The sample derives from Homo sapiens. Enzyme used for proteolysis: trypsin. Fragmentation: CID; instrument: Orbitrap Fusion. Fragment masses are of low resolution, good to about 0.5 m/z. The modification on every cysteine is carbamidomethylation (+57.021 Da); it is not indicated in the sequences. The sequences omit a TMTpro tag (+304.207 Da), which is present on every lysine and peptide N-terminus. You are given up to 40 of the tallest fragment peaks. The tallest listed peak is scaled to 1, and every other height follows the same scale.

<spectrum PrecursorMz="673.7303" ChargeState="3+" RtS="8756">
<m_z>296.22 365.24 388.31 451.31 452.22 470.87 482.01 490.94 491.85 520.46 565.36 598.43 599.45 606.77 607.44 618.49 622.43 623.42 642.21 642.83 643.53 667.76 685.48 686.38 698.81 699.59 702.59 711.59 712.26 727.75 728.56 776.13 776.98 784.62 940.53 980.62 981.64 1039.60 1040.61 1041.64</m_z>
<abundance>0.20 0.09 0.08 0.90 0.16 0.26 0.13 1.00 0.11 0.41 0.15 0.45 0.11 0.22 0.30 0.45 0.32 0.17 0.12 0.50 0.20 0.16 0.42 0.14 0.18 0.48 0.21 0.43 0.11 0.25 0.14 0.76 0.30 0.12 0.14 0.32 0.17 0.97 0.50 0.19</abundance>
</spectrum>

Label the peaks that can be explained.
490.94: y6^2; 1039.60: b6; 451.31: y1; 776.13: b11-H2O^2; 1040.61: b6 iso1; 618.49: b8^2; 598.43: y2; 711.59: b10^2; 685.48: y3; 520.46: b6^2; 980.62: y6; 470.87: b5^2; 702.59: b10-H2O^2; 981.64: y6 iso1; 452.22: y1 iso1; 940.53: b5; 686.38: y3 iso1; 482.01: y6-H2O^2; 784.62: y4; 599.45: y2 iso1

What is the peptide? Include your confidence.
MLYDIVPVVSFK (secure)

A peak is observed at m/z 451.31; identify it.
The ion y1 gives the peak at m/z 451.31; it corresponds to the last residue (K), charge 1+.